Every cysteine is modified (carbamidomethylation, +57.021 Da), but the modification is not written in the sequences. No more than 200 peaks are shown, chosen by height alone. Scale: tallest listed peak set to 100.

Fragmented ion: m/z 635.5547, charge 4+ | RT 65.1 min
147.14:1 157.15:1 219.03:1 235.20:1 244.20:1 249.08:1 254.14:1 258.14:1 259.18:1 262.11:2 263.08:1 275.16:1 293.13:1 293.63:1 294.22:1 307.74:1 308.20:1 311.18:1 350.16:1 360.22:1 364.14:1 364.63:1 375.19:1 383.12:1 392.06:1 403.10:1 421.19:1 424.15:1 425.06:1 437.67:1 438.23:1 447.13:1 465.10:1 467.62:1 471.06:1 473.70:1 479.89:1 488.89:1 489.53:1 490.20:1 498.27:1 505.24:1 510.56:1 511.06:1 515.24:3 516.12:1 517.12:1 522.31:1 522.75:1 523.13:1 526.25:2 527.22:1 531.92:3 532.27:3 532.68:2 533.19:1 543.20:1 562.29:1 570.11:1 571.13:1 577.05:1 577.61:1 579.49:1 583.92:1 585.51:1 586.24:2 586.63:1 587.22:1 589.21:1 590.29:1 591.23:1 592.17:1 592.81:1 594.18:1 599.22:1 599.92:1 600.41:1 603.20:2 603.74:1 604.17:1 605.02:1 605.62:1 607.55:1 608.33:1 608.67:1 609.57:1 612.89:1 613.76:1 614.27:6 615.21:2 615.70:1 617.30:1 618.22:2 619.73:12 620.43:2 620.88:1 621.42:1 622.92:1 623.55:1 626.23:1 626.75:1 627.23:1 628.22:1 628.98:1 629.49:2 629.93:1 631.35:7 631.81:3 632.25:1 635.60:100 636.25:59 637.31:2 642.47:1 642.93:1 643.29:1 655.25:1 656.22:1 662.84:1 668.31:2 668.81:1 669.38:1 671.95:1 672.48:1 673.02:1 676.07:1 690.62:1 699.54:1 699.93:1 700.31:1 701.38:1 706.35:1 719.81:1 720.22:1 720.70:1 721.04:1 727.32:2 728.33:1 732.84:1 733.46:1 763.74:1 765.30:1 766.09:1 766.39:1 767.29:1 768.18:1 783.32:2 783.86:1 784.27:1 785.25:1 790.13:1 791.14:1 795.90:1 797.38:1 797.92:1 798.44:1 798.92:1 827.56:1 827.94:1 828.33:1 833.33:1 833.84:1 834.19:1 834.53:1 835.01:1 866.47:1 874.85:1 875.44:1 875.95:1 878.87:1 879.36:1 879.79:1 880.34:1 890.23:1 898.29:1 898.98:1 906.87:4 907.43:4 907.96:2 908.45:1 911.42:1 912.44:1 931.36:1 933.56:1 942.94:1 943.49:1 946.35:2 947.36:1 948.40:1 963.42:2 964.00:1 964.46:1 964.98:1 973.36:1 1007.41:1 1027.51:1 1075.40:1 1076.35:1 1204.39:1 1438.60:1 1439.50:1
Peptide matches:
1) RPTCVIM(ox)VKPHEEYQETYDK - high, 99%
Modified residues: oxidation on M7
Monoisotopic mass: 2538.1883 Da
Precursor error: +0.6 ppm
Matched intensity: 17%
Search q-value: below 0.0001
Taxon: Mus musculus
Precursor neutral mass: 2538.190 Da
Stretches of unproven order: R1-P2, T3-C4, P10-H11, T17-Y18
Peak annotations: p-18^4 at 631.35 | b5 at 614.27 | y14^2 at 906.87 | b4 at 515.24 | b13^3 at 531.92 | b5 isotope at 615.21 | y7 at 946.35 | b11^2 at 668.31 | b6 at 727.32 | y2 at 262.11 | y6 at 783.32 | y4 at 526.25 | y15^2 at 963.42 | y11^2 at 719.81 | y5 at 655.25 | y14^3 at 605.02 | b15^3 at 628.98 | y1 at 147.14 | y13^2 at 833.33 | b19^3 at 798.44 | y15^3 at 642.93 | b6^2 at 364.14 | y12^2 at 783.86 | y11 at 1438.60 | b13^2 at 797.38 | y7 isotope at 947.36 | b4 isotope at 516.12 | y11 isotope at 1439.50 | y8 at 1075.40 | y4 isotope at 527.22 | y5 isotope at 656.22 | y9 at 1204.39 | b2 at 254.14 | b6 isotope at 728.33

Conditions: The material is from Mus musculus. The protease used was trypsin. Spectra were acquired by HCD fragmentation; the instrument was Orbitrap Fusion Lumos. Low-resolution MS/MS; allow 0.5 m/z on fragment masses.